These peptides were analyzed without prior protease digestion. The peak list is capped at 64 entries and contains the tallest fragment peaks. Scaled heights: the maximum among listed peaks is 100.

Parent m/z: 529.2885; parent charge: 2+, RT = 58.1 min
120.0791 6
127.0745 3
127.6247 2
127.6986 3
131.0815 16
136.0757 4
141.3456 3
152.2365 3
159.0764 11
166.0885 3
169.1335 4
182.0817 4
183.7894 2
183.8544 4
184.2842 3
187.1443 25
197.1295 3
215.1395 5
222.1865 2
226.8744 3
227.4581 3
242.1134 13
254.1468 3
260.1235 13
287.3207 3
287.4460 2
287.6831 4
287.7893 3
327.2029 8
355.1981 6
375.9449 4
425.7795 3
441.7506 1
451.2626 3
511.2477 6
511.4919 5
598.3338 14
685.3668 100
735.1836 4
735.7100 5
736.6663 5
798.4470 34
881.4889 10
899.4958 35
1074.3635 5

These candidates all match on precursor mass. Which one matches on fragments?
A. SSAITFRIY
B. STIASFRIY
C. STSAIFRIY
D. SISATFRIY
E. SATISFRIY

SATISFRIY, option E. Matched b and y ions per candidate: 3 for A, 4 for B, 3 for C, 3 for D and 8 for E.

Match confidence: confident
Ions assigned:
imm(F): 120.08
a2: 131.08
imm(Y): 136.08
b2: 159.08
y1: 182.08
int TI-CO: 187.14
int TI-H2O: 197.13
int TI: 215.14
b3-H2O: 242.11
b3: 260.12
b4-H2O: 355.20
y3: 451.26
y4: 598.33
y5: 685.37
y6: 798.45
y7-H2O: 881.49
y7: 899.50